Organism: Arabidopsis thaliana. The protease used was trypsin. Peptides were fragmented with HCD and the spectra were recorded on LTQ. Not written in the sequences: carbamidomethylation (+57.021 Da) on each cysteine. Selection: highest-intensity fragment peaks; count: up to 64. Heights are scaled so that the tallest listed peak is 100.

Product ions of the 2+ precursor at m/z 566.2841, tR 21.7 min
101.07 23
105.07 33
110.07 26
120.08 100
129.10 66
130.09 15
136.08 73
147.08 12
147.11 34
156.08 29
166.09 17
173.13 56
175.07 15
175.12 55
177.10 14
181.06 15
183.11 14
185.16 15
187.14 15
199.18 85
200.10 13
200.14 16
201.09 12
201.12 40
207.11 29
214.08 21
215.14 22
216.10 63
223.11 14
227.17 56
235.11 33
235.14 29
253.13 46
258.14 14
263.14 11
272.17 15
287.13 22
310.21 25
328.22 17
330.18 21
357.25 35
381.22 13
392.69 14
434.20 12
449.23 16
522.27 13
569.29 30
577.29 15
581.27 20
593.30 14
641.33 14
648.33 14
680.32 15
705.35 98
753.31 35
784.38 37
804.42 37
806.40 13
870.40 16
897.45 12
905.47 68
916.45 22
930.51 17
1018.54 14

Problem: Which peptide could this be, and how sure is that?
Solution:
1. FSLSQGMKPH [99%]

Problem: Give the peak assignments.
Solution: immonium F = 120.08, y2 = 253.13, y7 = 784.38, b2 = 235.11, y5 = 569.29, a2 = 207.11, y1 = 156.08, immonium H = 110.07, immonium Q = 101.07, b3-H2O = 330.18, y8++ = 449.23, y6-NH3 = 680.32, y7++ = 392.69, y3 = 381.22

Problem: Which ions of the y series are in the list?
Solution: y1, y2, y3, y5, y7 and y8.

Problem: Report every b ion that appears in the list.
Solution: b2.

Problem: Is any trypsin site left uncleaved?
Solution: No, none.

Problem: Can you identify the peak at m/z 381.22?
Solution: m/z 381.22 is identified as y3, representing the last 3 residues (KPH), charge 1+.